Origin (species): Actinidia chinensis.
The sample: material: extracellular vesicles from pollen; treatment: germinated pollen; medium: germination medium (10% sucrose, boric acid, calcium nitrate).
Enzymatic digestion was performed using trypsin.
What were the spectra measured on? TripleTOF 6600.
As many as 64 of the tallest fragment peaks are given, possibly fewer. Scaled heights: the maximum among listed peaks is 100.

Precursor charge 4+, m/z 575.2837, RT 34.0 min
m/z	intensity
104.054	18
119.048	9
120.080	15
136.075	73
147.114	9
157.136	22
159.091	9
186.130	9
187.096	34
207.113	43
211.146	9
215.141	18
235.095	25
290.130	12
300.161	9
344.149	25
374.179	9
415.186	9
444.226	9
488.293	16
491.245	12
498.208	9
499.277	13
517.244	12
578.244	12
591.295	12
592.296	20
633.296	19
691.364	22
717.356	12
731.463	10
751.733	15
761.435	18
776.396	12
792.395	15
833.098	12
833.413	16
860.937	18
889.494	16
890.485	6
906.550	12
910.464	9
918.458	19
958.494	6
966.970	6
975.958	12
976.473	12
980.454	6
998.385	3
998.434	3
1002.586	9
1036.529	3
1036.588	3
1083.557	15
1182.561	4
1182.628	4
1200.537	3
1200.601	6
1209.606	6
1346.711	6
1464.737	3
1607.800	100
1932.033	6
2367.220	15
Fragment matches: 147.114 is y1; 633.296 is y5; 833.413 is y7; 1083.557 is y9; 1182.628 is y10; 1607.800 is y15; 860.937 is y16++; 918.458 is y17++; 975.958 is y18++; 578.244 is b5; 966.970 is y18-H2O++; 207.113 is a2; 136.075 is immonium Y; 159.091 is immonium W
Putative peptide: YALDDIGSGSHVHLSLWENGK, probability 90%
Modified residues: none | Molecular formula: C102H152N28O33 | Theoretical neutral mass: 2297.1077 Da | Backbone bonds with an ion: 9 of 20 | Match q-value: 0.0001 | Taxon: Actinidia chinensis | Order not fixed by the main ion series: Y1-L3, G7-H11, H13-L14, S15-L16, W17-G20